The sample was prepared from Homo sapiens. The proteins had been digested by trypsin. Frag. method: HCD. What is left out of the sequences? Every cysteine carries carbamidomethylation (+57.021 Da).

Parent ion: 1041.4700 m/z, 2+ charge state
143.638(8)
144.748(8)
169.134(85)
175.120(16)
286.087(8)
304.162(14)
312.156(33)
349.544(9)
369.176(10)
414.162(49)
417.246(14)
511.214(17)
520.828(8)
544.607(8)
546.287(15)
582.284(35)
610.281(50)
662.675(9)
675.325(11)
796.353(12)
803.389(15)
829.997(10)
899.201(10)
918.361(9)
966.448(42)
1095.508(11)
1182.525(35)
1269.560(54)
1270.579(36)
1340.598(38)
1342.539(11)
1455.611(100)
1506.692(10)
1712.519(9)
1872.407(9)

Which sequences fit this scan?
QTSGGPVDASSEYQQ[Deamidated]ELER - 85%; or QTSGGPVDASSEYQ[Deamidated]QELER - 10%
The site of the modification is ambiguous.

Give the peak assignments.
175.120 [y1], 304.162 [y2], 417.246 [y3], 546.287 [y4], 675.325 [y5], 803.389 [y6], 966.448 [y7], 1095.508 [y8], 1182.525 [y9], 1269.560 [y10], 1340.598 [y11], 1455.611 [y12], 414.162 [b5-NH3], 511.214 [b6-NH3], 610.281 [b7-NH3], 796.353 [b9-NH3], 312.156 [int PVD], 369.176 [int GPVD]

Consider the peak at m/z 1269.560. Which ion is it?
That's y10 at m/z 1269.560, in other words the last 10 residues (SSEYQQELER), charge 1+.

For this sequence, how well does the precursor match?
The theoretical m/z is 1041.4665, which gives an error of +3.3 ppm.

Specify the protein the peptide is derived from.
ATP synthase peripheral stalk subunit F6, mitochondrial (ATP5PF, P18859), residues 55 to 73.